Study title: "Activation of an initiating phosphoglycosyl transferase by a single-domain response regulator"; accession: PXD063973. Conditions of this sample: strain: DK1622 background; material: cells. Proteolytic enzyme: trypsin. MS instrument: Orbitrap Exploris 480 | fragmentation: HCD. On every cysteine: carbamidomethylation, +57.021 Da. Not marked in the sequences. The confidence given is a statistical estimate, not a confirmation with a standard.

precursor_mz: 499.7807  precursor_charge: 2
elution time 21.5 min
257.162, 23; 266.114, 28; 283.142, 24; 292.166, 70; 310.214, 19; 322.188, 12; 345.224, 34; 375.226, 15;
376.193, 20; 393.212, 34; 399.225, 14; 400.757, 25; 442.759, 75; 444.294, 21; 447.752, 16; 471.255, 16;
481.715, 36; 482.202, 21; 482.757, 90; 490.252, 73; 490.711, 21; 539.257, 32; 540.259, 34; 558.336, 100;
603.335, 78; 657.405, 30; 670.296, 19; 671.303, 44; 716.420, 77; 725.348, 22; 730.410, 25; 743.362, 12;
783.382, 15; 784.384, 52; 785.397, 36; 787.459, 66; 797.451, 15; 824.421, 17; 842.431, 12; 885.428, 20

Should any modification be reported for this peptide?
The answer is no.

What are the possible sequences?
NPALLDEVK, 0.99

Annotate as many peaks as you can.
y5 at 603.335, y6 at 716.420, y8(2+) at 442.759, y4 at 490.252, y7 at 787.459, b3-NH3 at 266.114, b3 at 283.142, y3 at 375.226
Probable co-eluting peptide: LTLMYGGSR (2+), giving y4 at 376.193, y5 at 539.257, y6 at 670.296, y7 at 783.382